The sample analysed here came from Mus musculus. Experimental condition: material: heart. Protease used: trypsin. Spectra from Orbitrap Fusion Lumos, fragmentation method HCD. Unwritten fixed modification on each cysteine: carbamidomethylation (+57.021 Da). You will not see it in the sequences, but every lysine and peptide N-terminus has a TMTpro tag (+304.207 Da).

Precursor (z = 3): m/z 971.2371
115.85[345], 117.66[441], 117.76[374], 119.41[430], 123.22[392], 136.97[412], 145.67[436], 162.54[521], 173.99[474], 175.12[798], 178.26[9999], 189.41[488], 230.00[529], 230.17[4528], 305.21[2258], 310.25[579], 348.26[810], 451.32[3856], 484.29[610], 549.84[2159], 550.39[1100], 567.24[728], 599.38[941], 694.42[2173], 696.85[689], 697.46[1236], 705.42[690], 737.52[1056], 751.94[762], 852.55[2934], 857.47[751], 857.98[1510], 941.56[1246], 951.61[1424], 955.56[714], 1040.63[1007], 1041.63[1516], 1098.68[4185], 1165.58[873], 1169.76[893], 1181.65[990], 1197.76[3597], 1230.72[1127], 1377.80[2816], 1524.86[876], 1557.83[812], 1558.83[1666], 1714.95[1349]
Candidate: KDVFVPDDKEEFVK (prob. 99%)
Elemental formula: C110[13C]28H219N21[15N]8O37 | Calculated mass: 2910.6849 Da | Explained intensity: 50% | Protein's organism: Mus musculus | Observed mass: 2910.689 Da | Stretches of unproven order: P6-D7
Peak annotations: 305.21: tag ion, 451.32: y1, 549.84: b4^2+, 550.39: y2, 599.38: b5^2+, 694.42: y6^2+, 697.46: y3, 705.42: b7^2+, 737.52: b1, 751.94: y7^2+, 852.55: b2, 857.98: y9^2+, 951.61: b3, 955.56: y5, 1098.68: b4, 1169.76: a5, 1181.65: b12^2+, 1197.76: b5, 1524.86: b8, 1714.95: y9